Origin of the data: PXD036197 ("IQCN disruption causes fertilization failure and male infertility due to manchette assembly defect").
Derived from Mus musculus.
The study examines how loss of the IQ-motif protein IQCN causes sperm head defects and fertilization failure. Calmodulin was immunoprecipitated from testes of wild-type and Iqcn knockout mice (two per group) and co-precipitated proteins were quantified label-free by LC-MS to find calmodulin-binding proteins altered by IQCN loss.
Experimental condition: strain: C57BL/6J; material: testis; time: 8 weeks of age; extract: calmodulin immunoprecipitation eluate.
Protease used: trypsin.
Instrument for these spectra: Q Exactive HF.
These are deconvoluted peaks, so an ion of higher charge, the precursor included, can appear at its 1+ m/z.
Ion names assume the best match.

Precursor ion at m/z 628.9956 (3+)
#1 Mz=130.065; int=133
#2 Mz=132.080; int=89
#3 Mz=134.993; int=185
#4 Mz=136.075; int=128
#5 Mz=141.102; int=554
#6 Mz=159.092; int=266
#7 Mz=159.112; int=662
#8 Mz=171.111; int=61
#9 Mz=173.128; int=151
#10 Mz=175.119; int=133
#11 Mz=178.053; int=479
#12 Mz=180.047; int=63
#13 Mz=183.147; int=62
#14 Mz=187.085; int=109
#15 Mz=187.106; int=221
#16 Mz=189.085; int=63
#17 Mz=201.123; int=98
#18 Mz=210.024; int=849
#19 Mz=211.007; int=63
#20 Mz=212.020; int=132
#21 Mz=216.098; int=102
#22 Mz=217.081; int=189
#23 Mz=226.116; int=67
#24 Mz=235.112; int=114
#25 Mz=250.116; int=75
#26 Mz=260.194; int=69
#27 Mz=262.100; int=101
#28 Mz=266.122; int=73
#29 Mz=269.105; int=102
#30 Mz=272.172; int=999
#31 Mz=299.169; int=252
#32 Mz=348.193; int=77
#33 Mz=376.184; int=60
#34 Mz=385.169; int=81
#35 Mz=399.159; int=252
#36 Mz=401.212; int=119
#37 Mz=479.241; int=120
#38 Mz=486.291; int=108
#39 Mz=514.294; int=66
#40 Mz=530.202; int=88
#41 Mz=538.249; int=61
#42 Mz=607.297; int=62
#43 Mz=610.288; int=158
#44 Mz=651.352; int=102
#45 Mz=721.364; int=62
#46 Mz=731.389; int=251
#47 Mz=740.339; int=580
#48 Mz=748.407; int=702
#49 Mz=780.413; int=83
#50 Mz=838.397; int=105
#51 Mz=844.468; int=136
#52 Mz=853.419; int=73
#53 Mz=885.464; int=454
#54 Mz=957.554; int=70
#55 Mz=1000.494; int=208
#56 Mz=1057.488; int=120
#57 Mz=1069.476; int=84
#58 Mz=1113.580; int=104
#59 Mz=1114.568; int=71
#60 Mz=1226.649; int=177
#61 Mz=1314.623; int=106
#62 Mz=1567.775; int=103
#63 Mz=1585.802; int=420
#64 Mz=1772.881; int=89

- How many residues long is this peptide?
  16 residues.

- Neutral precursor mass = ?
  The value is 1883.965 Da, the product of (m/z − 1.00728) and 3.

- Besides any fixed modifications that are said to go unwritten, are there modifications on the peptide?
  No, there is none to report.

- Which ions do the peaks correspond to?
  W immonium 159.092; y1 175.119; y2 272.172; y3 401.212; y4 514.294; y5 651.352; y12++ 721.364; y6-NH3 731.389; y6 748.407; y7 885.464; b9 1000.494; y9 1113.580; y10 1226.649; y14-H2O 1567.775; y14 1585.802

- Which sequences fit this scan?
  IWGSSQLIDHPHLEPR
Confidence in the match: 0.99